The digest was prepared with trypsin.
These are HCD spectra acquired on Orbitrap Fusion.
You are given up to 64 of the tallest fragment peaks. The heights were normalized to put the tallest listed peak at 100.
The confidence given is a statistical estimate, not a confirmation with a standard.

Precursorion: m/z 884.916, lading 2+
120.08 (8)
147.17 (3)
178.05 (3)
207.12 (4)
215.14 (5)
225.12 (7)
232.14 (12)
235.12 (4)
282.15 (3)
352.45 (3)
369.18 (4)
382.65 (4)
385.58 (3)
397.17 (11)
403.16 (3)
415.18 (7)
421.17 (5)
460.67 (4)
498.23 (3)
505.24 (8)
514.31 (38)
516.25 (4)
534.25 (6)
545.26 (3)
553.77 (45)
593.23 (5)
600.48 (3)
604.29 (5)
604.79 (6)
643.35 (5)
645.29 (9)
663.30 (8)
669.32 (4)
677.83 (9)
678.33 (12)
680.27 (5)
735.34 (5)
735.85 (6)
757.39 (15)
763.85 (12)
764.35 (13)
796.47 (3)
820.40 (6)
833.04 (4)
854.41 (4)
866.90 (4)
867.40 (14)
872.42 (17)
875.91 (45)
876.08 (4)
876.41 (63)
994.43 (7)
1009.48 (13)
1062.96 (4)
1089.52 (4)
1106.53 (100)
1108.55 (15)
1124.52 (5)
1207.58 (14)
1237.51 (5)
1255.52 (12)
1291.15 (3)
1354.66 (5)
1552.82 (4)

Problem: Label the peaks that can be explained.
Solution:
- immonium F, 120.08
- int. PH-CO, 207.12
- a2, 215.14
- b2-H2O, 225.12
- y2, 232.14
- int. PH, 235.12
- b3-H2O, 282.15
- b4-H2O, 397.17
- b4, 415.18
- int. GDFT, 421.17
- y9 2+, 505.24
- y5, 514.31
- y10 2+, 553.77
- int. PHDNE, 593.23
- y11 2+, 604.29
- y11 2+ iso1, 604.79
- y6, 643.35
- b6-H2O, 645.29
- b6, 663.30
- y12-NH3 2+, 669.32
- y12 2+, 677.83
- y12 2+ iso1, 678.33
- y13 2+, 735.34
- y13 2+ iso1, 735.85
- y7, 757.39
- y14 2+, 763.85
- y14 2+ iso1, 764.35
- y15 2+, 820.40
- y8-H2O, 854.41
- y8, 872.42
- p-H2O 2+, 875.91
- p-NH3 2+, 876.41
- b9-H2O, 994.43
- y9, 1009.48
- y10-NH3, 1089.52
- y10, 1106.53
- y11, 1207.58
- b11-H2O, 1237.51
- b11, 1255.52
- y12, 1354.66

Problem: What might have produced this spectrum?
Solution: ELGDFTPHDNEPGKGR
Chance of being right: 0.99

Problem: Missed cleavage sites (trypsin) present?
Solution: Yes; the enzyme missed 1, after K14.

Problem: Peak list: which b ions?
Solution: b4, b6 and b11.